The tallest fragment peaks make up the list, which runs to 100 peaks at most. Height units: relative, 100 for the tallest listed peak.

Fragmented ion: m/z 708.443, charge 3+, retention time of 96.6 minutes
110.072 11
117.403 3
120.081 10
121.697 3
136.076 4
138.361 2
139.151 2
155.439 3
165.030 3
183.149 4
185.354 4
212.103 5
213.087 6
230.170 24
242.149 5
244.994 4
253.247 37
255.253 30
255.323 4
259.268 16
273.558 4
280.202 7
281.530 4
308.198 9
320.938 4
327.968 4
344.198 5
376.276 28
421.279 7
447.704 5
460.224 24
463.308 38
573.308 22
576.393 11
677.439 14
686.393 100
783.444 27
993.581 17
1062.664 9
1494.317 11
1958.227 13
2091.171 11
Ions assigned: y_1 = 376.276 | y_2 = 463.308 | y_3 = 576.393 | y_4 = 677.439 | b_2 = 460.224 | b_3 = 573.308 | b_4 = 686.393 | b_5 = 783.444 | b_7 = 993.581 | int LQ = 242.149 | int LPP = 308.198 | int ILPP = 421.279 | whole tag = 230.170
Rank 1: (tmt)-DDILPPIIVLQTLSK(tmt)
Posterior probability: 99%
Modifications: a TMT 6/10/11-plex tag on the N-terminus and a TMT 6/10/11-plex tag on K15
Calculated monoisotopic mass: 2122.3019 Da
Cleavages seen: 9 of 14
Source protein: Vacuolar protein sorting-associated protein 11 homolog (KIW84_060330, A0A9D4W2P8)
Taxon: Pisum sativum
Neutral mass: 2122.307 Da
Residues whose order the peaks leave open: D1-D2, P6-I7, I8-Q11

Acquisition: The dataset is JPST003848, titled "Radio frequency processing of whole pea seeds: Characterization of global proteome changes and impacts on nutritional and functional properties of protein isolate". Sample organism: Lathyrus oleraceus subsp. oleraceus. Conditions of this sample: material: seed protein isolate. Digestion of the proteins employed trypsin. The data come from Q Exactive.